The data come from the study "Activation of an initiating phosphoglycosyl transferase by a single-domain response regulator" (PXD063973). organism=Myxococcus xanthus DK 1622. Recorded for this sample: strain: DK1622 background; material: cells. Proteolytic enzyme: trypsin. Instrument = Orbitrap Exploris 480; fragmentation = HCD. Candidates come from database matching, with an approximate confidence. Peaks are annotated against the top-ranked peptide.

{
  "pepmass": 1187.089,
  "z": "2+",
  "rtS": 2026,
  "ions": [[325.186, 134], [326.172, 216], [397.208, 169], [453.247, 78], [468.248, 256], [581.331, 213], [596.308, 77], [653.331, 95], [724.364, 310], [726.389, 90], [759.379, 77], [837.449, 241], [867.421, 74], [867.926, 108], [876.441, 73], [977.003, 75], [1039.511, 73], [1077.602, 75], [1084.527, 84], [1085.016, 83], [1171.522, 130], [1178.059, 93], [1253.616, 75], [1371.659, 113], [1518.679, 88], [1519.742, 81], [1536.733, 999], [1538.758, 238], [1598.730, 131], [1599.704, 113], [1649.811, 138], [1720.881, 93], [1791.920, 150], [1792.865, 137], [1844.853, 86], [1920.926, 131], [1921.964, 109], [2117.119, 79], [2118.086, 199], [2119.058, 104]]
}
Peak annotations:
  1536.733 y14
  1649.811 y15 +I
  1720.881 y16 +A
  1791.920 y17 +A
  453.247 b5
  653.331 b7 +EA
  724.364 b8 +A
  837.449 b9 +I
  1920.926 b19
  325.186 internal-QPV
  326.172 internal-PVE
  397.208 internal-PVEA
  468.248 internal-PVEAA
  581.331 internal-PVEAAI
Call: GAQPVEAAIPFEHTTSGLNSVTF
Probability correct: 0.90
Monoisotopic mass: 2372.1648 Da | Bonds covered: 6 of 22 | Specificity: one end was not made by the enzyme | Order not shown by the fragments: G1-V5, P10-N19, S20-F23